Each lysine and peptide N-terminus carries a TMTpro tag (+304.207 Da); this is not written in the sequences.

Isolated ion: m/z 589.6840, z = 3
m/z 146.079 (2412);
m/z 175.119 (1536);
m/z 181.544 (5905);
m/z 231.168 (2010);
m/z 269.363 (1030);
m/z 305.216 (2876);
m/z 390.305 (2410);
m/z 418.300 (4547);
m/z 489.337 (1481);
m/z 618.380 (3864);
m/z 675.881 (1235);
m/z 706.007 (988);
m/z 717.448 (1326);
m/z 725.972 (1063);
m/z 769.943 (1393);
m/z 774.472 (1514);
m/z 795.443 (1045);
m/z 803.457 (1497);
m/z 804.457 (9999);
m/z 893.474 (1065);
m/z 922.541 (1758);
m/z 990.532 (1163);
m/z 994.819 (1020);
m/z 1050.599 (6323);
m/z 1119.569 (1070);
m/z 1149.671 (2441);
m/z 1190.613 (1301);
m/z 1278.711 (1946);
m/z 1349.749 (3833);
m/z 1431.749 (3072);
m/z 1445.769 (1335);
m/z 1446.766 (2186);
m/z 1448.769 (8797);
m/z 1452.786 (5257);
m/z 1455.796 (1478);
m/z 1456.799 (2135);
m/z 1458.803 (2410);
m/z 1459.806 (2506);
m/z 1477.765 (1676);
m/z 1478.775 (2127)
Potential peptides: {"IAEVGAGGNKSR": "99%"}
Formula: C63[13C]14H133N19[15N]4O23; Calculated monoisotopic mass: 1766.0296 Da; Precursor error: +0.3 ppm; Share of listed intensity explained: 35%; Backbone bonds with an ion: 7 of 11; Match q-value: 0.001; Protein: Transcriptional activator protein Pur-alpha (Pura, P42669); Location: 87-98; Protein's organism: Mus musculus; Measured neutral mass: 1766.030 Da; Stretches of unproven order: G7-S11
Matched peaks:
1050.599 y8
418.300 b1
618.380 b3
1349.749 y11
305.216 cleaved tag
1149.671 y9
390.305 a1
1278.711 y10
922.541 y6
175.119 y1
774.472 b5
489.337 b2
717.448 b4

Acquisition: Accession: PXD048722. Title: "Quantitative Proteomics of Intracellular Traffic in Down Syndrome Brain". The biological source of the sample is Mus musculus. Experimental condition: strain: Ts65Dn x B6C3F1 offspring; material: cerebral cortex synaptic fraction; extract: Triton-insoluble synaptic fraction. Proteins were proteolysed with trypsin. Analysis was carried out on Orbitrap Fusion.